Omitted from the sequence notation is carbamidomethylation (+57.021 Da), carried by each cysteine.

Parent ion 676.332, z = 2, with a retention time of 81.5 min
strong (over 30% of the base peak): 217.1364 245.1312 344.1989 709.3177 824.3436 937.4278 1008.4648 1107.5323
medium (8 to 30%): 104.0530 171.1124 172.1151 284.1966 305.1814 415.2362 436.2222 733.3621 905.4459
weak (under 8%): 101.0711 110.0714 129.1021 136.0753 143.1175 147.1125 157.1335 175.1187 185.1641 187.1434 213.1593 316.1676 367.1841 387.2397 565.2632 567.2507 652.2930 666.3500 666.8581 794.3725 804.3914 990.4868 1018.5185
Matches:
1. MLVAIDGSEMSAK	firm
Mods: none
Calculated mass: 1350.6523 Da
Explained intensity: 84%
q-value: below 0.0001
Protein's organism: Bacillus atrophaeus
Residues the ladder does not order: M1-L2, S11-A12
Fragment annotation: {"147.1125": "y1", "305.1814": "y3", "436.2222": "y4", "565.2632": "y5", "652.2930": "y6", "709.3177": "y7", "824.3436": "y8", "937.4278": "y9", "1008.4648": "y10", "1107.5323": "y11", "245.1312": "b2", "344.1989": "b3", "415.2362": "b4", "129.1021": "y1-H2O", "217.1364": "a2", "387.2397": "a4", "143.1175": "int(VA-CO)", "171.1124": "int(VA)", "185.1641": "int(LV-CO)", "213.1593": "int(LV)", "284.1966": "int(LVA)", "104.0530": "immonium M"}

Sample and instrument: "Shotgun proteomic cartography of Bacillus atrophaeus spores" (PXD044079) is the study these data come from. The sample material stems from Bacillus atrophaeus ATCC 9372. Sample conditions: strain: ATCC 9372; material: spores; extract: SDS-PAGE single band, trypsin digest. The sample was digested using trypsin. The spectra were recorded on Q Exactive HF.